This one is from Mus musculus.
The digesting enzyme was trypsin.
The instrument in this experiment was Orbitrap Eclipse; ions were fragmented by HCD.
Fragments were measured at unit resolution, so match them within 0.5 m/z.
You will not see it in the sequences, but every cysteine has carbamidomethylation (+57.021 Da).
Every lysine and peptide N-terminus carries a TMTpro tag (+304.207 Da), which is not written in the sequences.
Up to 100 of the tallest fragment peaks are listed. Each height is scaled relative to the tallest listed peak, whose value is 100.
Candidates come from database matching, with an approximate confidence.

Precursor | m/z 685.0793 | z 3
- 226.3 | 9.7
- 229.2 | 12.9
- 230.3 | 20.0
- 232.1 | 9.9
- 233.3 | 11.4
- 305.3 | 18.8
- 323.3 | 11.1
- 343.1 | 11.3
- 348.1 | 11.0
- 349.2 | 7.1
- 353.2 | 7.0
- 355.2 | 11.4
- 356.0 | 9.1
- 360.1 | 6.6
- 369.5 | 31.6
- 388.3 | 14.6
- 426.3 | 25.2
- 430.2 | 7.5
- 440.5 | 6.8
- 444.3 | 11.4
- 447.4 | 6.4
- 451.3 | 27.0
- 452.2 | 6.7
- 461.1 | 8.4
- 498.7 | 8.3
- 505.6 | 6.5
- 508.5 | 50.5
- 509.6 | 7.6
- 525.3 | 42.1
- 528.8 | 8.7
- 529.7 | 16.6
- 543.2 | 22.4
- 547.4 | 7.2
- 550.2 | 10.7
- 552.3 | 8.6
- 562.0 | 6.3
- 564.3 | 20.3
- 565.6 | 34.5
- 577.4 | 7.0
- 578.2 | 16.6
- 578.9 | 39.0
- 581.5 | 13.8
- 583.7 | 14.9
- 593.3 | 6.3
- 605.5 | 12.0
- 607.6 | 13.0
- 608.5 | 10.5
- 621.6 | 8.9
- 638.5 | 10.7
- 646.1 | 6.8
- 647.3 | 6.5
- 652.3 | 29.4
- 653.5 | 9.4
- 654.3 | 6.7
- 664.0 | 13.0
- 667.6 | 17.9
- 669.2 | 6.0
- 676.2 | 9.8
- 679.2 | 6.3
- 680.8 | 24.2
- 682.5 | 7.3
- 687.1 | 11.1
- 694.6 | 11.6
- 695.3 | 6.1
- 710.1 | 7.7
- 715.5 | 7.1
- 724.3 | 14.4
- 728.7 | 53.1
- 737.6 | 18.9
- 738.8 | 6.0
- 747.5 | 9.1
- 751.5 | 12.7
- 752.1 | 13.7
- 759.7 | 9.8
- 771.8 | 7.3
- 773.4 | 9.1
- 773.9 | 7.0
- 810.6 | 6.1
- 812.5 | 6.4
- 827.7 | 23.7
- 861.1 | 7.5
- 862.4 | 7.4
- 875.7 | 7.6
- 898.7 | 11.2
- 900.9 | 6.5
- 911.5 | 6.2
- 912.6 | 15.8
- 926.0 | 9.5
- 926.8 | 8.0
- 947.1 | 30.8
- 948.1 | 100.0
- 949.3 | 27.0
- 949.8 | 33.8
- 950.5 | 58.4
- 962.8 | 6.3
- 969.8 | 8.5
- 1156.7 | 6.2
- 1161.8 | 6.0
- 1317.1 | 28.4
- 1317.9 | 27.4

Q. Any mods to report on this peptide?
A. No modification to report.

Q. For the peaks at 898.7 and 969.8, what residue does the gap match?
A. gap=71.1; residue=alanine (A); residue mass=71.0

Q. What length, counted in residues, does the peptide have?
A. The peptide is 11 residues long.

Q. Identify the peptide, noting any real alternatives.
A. KPSYAFGSVGK - 99%

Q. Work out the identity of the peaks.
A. 226.3 is y1++ | 348.1 is y4++ | 369.5 is b1++ | 451.3 is y1+ | 452.2 is y1+ M+1 | 508.5 is y2+ | 509.6 is y2+ M+1 | 543.2 is b4++ | 607.6 is y3+ | 652.3 is b6++ | 680.8 is b7++ | 694.6 is y4+ | 724.3 is b8++ | 737.6 is b1+ | 751.5 is y5+ | 773.9 is b9++ | 898.7 is y6+ | 969.8 is y7+

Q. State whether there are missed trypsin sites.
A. No missed sites.

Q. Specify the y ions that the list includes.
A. y1, y2, y3, y4, y5, y6 and y7.